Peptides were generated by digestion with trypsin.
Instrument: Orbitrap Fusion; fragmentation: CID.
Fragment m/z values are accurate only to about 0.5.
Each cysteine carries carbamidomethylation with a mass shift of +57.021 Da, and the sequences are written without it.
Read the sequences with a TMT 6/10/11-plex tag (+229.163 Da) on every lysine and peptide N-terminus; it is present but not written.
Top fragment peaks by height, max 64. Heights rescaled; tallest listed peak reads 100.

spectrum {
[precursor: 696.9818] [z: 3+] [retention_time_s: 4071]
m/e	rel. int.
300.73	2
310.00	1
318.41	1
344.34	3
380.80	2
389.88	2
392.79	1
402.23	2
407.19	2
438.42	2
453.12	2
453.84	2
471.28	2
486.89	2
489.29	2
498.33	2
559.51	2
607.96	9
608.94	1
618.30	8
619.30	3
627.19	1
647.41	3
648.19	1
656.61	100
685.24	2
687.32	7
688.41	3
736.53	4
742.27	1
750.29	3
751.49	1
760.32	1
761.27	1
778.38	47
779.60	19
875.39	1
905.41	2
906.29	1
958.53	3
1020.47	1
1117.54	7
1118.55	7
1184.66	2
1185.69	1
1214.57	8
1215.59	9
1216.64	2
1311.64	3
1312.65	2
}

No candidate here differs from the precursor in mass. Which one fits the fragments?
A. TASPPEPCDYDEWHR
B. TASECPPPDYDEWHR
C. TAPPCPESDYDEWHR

Candidate B. In terms of matched b and y ions, the counts are 9 for A, 19 for B and 9 for C.

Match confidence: very strong
Ions assigned:
* 489.29 = b3
* 559.51 = y8++
* 607.96 = y9++
* 618.30 = b4
* 619.30 = b4 isotope
* 647.41 = y10-H2O++
* 656.61 = y10++
* 736.53 = y11++
* 750.29 = a5
* 778.38 = b5
* 905.41 = y6
* 906.29 = y6 isotope
* 1020.47 = y7
* 1117.54 = y8
* 1214.57 = y9
* 1311.64 = y10
* 1312.65 = y10 isotope